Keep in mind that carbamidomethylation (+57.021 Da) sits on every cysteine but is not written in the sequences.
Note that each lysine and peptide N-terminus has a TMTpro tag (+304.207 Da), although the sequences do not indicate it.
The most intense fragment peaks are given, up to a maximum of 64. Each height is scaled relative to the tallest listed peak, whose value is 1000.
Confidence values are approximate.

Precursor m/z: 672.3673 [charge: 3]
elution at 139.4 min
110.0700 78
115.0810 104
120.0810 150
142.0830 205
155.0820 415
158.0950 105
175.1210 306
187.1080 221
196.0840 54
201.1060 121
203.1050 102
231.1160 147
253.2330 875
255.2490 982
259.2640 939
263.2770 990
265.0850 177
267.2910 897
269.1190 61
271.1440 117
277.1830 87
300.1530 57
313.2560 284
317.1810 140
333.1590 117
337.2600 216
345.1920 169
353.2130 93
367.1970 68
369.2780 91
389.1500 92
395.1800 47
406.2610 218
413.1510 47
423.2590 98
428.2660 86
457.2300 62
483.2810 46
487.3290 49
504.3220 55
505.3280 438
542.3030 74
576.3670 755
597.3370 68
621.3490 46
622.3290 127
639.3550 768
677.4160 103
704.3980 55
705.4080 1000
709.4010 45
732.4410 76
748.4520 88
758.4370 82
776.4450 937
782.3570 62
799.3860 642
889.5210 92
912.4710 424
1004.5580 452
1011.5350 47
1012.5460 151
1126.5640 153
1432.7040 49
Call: TVAEALDVLCPNGPVR (prob. 0.99)
Mods: only the fixed ones; Precursor mass error: -2.0 ppm; Backbone bonds with an ion: 13 of 15; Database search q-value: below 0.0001; Order not shown by the fragments: G13-V15
Identified fragments:
- GP internal, 155.0820
- y_1-NH3, 158.0950
- y_1, 175.1210
- VAE internal, 300.1530
- b_1, 406.2610
- y_4, 428.2660
- b_2, 505.3280
- y_5, 542.3030
- b_3, 576.3670
- y_6-NH3, 622.3290
- y_6, 639.3550
- a_4, 677.4160
- b_4, 705.4080
- a_5, 748.4520
- b_5-H2O, 758.4370
- b_5, 776.4450
- y_7-NH3, 782.3570
- y_7, 799.3860
- b_6, 889.5210
- y_8, 912.4710
- b_7, 1004.5580
- y_9, 1011.5350
- y_10, 1126.5640

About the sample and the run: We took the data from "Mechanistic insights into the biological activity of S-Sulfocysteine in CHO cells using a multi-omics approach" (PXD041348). Organism: Cricetulus griseus. Sample details: run type: fraction series; strain: CHO-K1 GS; material: cells; extract: tryptic peptides, high pH reversed-phase fraction; fraction: fraction 3. Proteins were subjected to digestion with trypsin. Spectra from timsTOF Pro.